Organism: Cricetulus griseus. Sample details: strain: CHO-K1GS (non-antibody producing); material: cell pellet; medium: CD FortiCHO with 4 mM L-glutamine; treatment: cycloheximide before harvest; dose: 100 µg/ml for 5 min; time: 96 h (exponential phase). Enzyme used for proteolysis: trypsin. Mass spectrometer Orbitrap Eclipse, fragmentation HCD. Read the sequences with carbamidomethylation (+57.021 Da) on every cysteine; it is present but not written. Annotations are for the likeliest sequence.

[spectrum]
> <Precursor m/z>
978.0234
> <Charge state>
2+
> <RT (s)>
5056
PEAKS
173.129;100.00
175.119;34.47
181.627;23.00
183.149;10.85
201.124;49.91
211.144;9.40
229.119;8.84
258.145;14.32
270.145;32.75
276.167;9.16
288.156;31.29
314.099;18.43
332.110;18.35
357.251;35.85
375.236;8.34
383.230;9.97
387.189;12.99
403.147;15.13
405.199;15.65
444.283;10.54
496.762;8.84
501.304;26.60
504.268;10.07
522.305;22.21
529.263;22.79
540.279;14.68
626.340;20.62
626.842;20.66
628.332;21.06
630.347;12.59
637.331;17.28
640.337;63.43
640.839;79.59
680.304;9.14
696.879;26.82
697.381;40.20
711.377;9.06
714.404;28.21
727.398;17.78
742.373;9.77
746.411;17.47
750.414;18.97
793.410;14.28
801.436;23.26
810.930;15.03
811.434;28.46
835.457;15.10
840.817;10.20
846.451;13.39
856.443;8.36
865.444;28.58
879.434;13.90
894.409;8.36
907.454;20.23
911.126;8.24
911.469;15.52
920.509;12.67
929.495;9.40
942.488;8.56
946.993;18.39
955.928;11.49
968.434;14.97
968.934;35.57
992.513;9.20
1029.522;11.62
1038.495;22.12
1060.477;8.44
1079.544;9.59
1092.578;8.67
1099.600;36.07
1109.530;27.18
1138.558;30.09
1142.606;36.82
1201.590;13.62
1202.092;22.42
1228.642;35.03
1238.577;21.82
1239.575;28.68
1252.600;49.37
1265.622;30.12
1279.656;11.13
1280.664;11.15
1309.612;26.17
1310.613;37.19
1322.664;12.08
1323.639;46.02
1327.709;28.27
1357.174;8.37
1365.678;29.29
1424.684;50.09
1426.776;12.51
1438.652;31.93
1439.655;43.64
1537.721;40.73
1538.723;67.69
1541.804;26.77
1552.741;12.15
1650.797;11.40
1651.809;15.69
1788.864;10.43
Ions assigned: 405.199 y3 +EEK, 504.268 y4 +V, 714.404 y6 +PL, 801.436 y7 +S, 929.495 y8 +Q, 1099.600 y10 +GL, 1228.642 y11 +E, 1327.709 y12 +V, 1426.776 y13 +V, 1541.804 y14 +D, 835.457 y15++ +K, 920.509 y17++ +GL, 529.263 b5, 628.332 b6 +V, 727.398 b7 +V, 856.443 b8 +E, 387.189 y3-H2O, 697.381 y6-NH3, 258.145 a3
Proposed sequence: DGLKDVVEGLQSPLVEEK (prob. 0.99)
Formula: C85H143N21O31
Calculated monoisotopic mass: 1954.0259 Da
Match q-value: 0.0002
Observed mass: 1954.032 Da
Order taken from the database: G2-L3, G9-L10, P13-L14, E16-K18